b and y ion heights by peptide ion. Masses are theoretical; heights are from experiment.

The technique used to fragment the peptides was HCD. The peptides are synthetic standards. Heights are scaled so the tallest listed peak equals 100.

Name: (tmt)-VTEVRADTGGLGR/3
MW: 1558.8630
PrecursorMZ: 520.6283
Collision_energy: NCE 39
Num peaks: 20
175.119 27 y1
232.140 5 y2
329.239 14 b1
345.224 2 y3
402.246 5 y4
407.753 9 b5²⁺
430.286 14 b2
459.267 18 y5
500.785 32 b7²⁺
501.278 100 y10²⁺
551.309 2 b8²⁺
559.329 56 b3
560.315 68 y6
579.819 3 b9²⁺
608.330 21 b10²⁺
616.323 6 y12²⁺
664.872 5 b11²⁺
675.342 9 y7
693.383 12 b12²⁺
746.379 15 y8

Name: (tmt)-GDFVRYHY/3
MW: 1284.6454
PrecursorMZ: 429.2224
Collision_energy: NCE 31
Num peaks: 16
182.081 24 y1
287.192 3 b1
319.140 5 y2
402.219 59 b2
402.732 100 b5²⁺
442.724 6 y6²⁺
482.203 3 y3
484.264 26 b6²⁺
549.287 28 b3
552.793 53 b7²⁺
638.305 8 y4
648.355 13 b4
737.373 5 y5
804.457 2 b5
884.441 2 y6
967.520 7 b6

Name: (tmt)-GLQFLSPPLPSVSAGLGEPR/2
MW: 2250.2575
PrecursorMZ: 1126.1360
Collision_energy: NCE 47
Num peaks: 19
175.119 32 y1
272.172 72 y2
287.192 69 b1
400.276 66 b2
401.214 1 y3
458.236 4 y4
528.334 100 b3
571.320 2 y5
628.341 4 y6
675.403 34 b4
699.378 3 y7
786.410 3 y8
788.487 9 b5
875.519 6 b6
885.479 2 y9
972.511 1 y10
1069.564 5 y11
1279.700 2 y13
1376.753 3 y14

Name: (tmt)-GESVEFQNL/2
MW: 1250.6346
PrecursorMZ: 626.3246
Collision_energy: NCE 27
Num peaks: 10
132.102 3 y1
246.145 26 y2
374.203 5 y3
416.234 2 b2
503.266 8 b3
602.335 32 b4
731.377 100 b5
878.446 39 b6
1006.504 40 b7
1120.547 2 b8

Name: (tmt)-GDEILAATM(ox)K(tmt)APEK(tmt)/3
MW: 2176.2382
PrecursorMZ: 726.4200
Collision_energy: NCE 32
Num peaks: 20
287.192 11 b1
376.276 80 y1
402.219 60 b2
515.837 66 y5²⁺
531.261 75 b3
589.354 16 y6²⁺
602.371 32 y3
639.878 21 y7²⁺
644.345 100 b4
675.397 26 y8²⁺
710.915 42 y9²⁺
757.429 98 b5
767.457 24 y10²⁺
823.999 14 y11²⁺
828.466 89 b6
888.521 15 y12²⁺
899.504 57 b7
901.492 12 b13²⁺
1000.551 21 b8
1030.666 39 y5